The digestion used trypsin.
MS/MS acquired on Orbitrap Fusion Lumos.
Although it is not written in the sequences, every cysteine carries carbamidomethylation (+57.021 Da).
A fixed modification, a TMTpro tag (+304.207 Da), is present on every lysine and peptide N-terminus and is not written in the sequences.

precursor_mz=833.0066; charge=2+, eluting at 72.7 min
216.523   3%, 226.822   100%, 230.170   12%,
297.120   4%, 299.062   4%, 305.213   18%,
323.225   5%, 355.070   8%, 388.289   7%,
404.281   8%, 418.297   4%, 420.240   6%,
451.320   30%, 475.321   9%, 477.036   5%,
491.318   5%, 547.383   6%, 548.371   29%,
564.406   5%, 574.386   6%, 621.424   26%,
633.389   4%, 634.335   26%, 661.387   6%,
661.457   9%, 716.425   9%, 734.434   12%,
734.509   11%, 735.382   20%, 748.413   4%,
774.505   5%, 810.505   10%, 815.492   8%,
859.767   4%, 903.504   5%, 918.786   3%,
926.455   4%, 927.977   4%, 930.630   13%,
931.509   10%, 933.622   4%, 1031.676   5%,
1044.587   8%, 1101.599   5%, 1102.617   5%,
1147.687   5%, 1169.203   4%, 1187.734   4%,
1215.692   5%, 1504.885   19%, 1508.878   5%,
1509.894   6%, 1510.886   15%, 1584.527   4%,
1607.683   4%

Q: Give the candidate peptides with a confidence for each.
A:
- S[+27.9949]VDTPVIGLK - strong

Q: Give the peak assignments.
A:
  451.320 y1
  634.335 b3
  621.424 y3
  735.382 b4
  305.213 intact tag
  930.630 y6
  734.509 y4
  931.509 b6
  1044.587 b7
  420.240 b1
  491.318 a2
  1101.599 b8
  903.504 a6
  564.406 y2
  1031.676 y7

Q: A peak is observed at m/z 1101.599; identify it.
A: mz=1101.599; ion=b8; description=the first 8 residues (SVDTPVIG), charge 1+